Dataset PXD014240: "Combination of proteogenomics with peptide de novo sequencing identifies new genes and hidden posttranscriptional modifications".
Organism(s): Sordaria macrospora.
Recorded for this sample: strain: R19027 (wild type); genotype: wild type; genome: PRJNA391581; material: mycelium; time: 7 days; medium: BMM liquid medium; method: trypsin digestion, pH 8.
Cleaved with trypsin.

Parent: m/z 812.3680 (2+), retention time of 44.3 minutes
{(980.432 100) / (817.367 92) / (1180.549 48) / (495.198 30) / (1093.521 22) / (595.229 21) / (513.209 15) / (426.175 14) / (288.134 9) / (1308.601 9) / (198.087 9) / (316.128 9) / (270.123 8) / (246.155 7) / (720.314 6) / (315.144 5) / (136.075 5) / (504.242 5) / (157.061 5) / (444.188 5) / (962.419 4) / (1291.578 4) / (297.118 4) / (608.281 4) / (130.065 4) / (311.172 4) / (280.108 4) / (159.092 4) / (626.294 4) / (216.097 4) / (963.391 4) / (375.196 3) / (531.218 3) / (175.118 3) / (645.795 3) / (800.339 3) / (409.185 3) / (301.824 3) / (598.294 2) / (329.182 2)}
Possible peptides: {"EWQSIYPSEEEAR": 0.99}
Mods: none
Chemical formula: C71H102N18O26
Protein: Uncharacterized protein (SMACR_00206, A0A8S9A4A3)
Species: Sordaria macrospora
Observed mass: 1622.721 Da
Residues the ladder does not order: E1-W2, S8-E9
Ion assignments: 980.432 (y8), 817.367 (y7), 1180.549 (y10), 1093.521 (y9), 513.209 (b4-H2O), 426.175 (b3-H2O), 288.134 (a2), 1308.601 (y11), 198.087 (int(QS-H2O)), 316.128 (b2), 246.155 (y2), 720.314 (y6), 315.144 (int(WQ)), 136.075 (immonium Y), 504.242 (y4), 444.188 (b3), 962.419 (y8-H2O), 1291.578 (y11-NH3), 311.172 (int(QSI-H2O)), 159.092 (immonium W), 626.294 (b5-H2O), 216.097 (int(QS)), 963.391 (y8-NH3), 375.196 (y3), 531.218 (b4), 175.118 (y1), 645.795 (y11-H2O++), 800.339 (y7-NH3), 409.185 (y7++), 329.182 (int(QSI))